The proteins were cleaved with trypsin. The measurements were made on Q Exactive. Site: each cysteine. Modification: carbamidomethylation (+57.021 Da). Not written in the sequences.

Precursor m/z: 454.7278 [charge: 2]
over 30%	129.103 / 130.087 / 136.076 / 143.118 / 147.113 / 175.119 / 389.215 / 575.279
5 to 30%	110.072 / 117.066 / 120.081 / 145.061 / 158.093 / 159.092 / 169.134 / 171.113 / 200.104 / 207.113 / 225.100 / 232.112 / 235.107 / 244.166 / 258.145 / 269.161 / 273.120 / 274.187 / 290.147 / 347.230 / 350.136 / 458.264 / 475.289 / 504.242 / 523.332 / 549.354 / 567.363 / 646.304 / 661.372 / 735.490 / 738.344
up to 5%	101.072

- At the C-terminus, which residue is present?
  R, arginine.

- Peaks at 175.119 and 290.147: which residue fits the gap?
  They sit 115.028 apart, and that matches aspartate (D) (residue mass 115.027).

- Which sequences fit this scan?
  GLYADVDR
Confidence in the match: 99%

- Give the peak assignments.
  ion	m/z
y1	175.119
y2	290.147
y3	389.215
y4	504.242
y5	575.279
y6	738.344
b2	171.113
y1-NH3	158.093
y2-NH3	273.120
a2	143.118
int. YA-CO	207.113
int. YA	235.107
int. YAD	350.136
imm(Y)	136.076

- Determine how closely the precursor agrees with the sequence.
  The calculated m/z comes out at 454.7272, for an error of +1.2 ppm.

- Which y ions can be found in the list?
  y1, y2, y3, y4, y5 and y6.

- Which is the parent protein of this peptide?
  U6 snRNA-associated Sm-like protein LSm1 (LSM1, Q1K562), residues 108 to 115.